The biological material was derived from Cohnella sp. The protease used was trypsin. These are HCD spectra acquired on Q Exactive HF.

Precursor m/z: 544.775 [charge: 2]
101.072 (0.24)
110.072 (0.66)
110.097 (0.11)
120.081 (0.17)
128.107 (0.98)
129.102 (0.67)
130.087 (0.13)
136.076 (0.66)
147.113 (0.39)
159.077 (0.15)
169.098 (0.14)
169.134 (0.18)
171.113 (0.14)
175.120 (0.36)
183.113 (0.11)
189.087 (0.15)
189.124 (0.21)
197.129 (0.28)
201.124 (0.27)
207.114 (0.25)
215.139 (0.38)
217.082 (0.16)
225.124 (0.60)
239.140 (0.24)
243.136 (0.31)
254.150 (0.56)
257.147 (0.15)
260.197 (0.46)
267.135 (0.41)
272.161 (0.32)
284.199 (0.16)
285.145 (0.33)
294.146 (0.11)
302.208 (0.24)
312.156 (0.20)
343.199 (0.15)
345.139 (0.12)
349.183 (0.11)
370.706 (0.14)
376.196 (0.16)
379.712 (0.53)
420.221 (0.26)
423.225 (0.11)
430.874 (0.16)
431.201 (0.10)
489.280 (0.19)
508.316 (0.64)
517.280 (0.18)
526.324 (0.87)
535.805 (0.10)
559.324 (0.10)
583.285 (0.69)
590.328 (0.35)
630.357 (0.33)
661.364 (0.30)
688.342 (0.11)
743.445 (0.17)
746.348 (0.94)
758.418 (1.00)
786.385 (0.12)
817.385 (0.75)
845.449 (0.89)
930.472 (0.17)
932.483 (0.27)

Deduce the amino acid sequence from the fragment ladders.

The neutral mass is 1087.535 Da for the 2+ precursor at m/z 544.775.

y series, reading in from the C-terminus, initial value water plus a proton (19.018):
y1 175.120: +156.102 = R
y3 349.183: +174.063 = perhaps S + S
y4 420.221: +71.038 = A
y5 583.285: +163.064 = Y
y6 746.348: +163.063 = Y
y7 817.385: +71.037 = A
y8 930.472: +113.087 = L/I
Delta (MH+ - last y): 158.07 = a gap that could be A + S, or G + T

b ions read from the N-terminal end; the starting point is a proton (1.007):
b2 159.077: +158.070 = a gap that could be A + S, or G + T
b3 272.161: +113.084 = L/I
b4 343.199: +71.038 = A

Result: {158.070}LAYYA{174.063}R, incomplete where a mass is shown. Any L could be I.

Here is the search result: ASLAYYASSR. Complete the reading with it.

Gap 158.070 -> AS (158.069)
Gap 174.063 -> SS (174.064)
The whole peptide comes to 1087.530 Da, against 1087.535 measured.

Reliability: 0.99
Matched peaks: y1 at 175.120, y3 at 349.183, y4 at 420.221, y5 at 583.285, y6 at 746.348, y7 at 817.385, y8 at 930.472, b2 at 159.077, b3 at 272.161, b4 at 343.199, b3-18 at 254.150, Y immonium at 136.076